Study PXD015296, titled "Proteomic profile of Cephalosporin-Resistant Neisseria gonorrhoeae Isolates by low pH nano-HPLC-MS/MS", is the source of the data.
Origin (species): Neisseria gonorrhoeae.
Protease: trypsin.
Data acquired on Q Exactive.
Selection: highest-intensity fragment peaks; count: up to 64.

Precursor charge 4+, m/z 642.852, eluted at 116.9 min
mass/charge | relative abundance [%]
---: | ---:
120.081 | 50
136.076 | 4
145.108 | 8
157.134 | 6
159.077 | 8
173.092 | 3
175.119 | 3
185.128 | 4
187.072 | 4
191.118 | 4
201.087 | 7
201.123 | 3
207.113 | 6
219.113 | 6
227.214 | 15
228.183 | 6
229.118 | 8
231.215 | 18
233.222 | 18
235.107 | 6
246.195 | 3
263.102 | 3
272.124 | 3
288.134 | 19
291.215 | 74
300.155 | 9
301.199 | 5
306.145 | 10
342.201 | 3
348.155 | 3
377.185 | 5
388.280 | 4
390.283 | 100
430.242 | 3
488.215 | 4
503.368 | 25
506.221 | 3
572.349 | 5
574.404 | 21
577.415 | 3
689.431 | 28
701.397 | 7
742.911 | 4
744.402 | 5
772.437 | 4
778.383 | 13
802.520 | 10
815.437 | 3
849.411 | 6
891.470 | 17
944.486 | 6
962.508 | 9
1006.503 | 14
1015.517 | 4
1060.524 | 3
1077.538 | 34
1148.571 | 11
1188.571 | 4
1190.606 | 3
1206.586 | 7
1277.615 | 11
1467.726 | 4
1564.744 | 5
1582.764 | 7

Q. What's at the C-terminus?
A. That is lysine (K).

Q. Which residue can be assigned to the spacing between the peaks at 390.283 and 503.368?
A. Peak-to-peak difference 113.085; matches leucine or isoleucine (L/I), residue mass 113.084.

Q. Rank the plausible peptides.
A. ASFAEADLK[iTRAQ4plex]ENFDALLDAIVK[iTRAQ4plex]
Reliability: secure, 99%
Not ruled out: none found

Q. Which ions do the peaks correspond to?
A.
mz,ion
120.081,Imm-F
145.108,intact tag
157.134,internal AL-28
159.077,b2
173.092,internal AE-28
185.128,internal AL
187.072,internal AD
191.118,internal FA-28
201.087,internal AE
201.123,internal DL-28
207.113,internal SF-28
219.113,internal FA
229.118,internal DL
235.107,internal SF
263.102,internal FD
272.124,internal AEA
288.134,b3-18
291.215,y1
300.155,internal ADL
306.145,b3
342.201,internal LLD
348.155,internal FAE
377.185,b4
390.283,y2
488.215,b5-18
503.368,y3
506.221,b5
572.349,internal ADLK[iTRAQ4plex]
574.404,y4
689.431,y5
802.520,y6
1467.726,b12
1564.744,b13-18
1582.764,b13